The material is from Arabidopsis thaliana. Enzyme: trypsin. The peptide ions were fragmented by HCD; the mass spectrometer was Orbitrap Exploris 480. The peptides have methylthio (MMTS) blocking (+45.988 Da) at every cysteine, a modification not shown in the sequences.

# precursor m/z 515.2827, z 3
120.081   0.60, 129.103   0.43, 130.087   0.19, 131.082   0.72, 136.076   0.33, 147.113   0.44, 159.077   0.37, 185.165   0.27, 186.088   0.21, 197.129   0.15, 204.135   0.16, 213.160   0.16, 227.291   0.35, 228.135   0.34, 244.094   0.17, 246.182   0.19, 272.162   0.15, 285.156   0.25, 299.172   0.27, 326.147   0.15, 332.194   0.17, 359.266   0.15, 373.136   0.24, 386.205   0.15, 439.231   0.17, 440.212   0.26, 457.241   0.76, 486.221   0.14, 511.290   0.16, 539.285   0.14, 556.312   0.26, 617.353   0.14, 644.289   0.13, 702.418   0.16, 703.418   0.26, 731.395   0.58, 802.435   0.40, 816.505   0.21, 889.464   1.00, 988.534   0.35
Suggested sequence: SALNAVVSANEELVK
Conf.: near certain
Precursor error: +0.6 ppm; Observed mass: 1542.826 Da; Stretches of unproven order: S1-A2
Fragment ions: y_1-H2O+ at 129.103 | y_1-NH3+ at 130.087 | a_2+ at 131.082 | y_1+ at 147.113 | b_2+ at 159.077 | internal LV-CO at 185.165 | internal NA at 186.088 | internal LV at 213.160 | internal LN at 228.135 | internal NE at 244.094 | y_2+ at 246.182 | b_3+ at 272.162 | internal NAV at 285.156 | internal ALN at 299.172 | y_3+ at 359.266 | internal NEE at 373.136 | b_4+ at 386.205 | b_5-H2O+ at 439.231 | b_5-NH3+ at 440.212 | b_5+ at 457.241 | internal NEEL at 486.221 | b_6-NH3+ at 539.285 | b_6+ at 556.312 | y_5+ at 617.353 | y_6+ at 731.395 | y_7+ at 802.435 | y_8+ at 889.464 | y_9+ at 988.534